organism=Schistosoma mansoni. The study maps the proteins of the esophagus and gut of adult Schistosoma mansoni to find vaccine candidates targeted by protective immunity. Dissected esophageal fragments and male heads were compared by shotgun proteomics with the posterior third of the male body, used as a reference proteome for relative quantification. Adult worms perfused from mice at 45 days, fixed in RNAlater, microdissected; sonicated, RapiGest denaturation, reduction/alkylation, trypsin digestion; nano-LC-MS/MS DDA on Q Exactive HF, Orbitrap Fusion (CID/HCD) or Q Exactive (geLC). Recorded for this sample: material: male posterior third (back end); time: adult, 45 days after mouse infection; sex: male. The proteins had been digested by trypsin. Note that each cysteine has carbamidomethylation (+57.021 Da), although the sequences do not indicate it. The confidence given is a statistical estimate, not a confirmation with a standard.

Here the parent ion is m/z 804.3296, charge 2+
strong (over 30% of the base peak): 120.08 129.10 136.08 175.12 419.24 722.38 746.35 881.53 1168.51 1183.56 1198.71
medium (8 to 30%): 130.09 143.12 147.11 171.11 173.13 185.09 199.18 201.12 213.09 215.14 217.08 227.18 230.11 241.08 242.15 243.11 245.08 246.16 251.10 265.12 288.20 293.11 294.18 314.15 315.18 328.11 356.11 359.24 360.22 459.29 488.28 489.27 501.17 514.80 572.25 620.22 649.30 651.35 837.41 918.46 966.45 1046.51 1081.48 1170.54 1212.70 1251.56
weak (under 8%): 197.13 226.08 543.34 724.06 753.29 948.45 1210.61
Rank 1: YEM(ox)SDEDAYELAR (99%)
Chemical formula: C67H98N16O28S; Cleavages seen: 10 of 12; Organism: Schistosoma mansoni
Interpreted peaks: {"y(1)": 175.12, "y(2)": 246.16, "y(3)": 359.24, "y(4)": 488.28, "y(6)": 722.38, "y(7)": 837.41, "y(8)": 966.45, "y(9)": 1081.48, "y(10)": 1168.51, "b(2)": 293.11, "y(8)-H2O": 948.45, "a(2)": 265.12, "Imm-Y": 136.08}